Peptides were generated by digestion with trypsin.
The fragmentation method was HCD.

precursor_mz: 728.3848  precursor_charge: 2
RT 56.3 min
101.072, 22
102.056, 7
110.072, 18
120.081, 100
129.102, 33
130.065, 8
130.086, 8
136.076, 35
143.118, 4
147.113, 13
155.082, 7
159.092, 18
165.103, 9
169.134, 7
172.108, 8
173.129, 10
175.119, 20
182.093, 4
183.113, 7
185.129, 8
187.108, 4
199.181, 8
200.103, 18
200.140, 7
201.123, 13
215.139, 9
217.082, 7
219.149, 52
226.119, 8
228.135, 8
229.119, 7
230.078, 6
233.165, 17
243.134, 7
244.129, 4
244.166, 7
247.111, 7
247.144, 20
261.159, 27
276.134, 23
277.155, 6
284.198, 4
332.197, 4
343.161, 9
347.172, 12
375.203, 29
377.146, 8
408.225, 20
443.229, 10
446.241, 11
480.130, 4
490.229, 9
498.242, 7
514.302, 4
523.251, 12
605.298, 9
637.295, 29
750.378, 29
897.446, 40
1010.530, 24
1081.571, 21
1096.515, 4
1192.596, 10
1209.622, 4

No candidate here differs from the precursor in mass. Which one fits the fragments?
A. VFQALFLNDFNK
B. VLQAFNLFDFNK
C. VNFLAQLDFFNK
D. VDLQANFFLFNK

(A)

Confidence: high
Peak identities:
m/z 120.081: Imm-F
m/z 219.149: a2
m/z 897.446: y7
m/z 129.102: y1-H2O
m/z 750.378: y6
m/z 637.295: y5
m/z 375.203: b3
m/z 261.159: y2
m/z 1010.530: y8
m/z 276.134: FQ internal
m/z 101.072: Imm-Q
m/z 1081.571: y9
m/z 408.225: y3
m/z 247.144: b2
m/z 200.103: QA internal
m/z 147.113: y1
m/z 523.251: y4
m/z 347.172: FQA internal
m/z 446.241: b4
m/z 1192.596: y10-NH3
m/z 490.229: FLND internal
m/z 343.161: LND internal
m/z 130.086: y1-NH3
m/z 185.129: AL internal
m/z 228.135: LN internal
m/z 377.146: NDF internal
m/z 172.108: QA-CO internal
m/z 200.140: LN-CO internal
m/z 230.078: ND internal
m/z 332.197: ALF internal
m/z 1209.622: y10
m/z 244.129: y2-NH3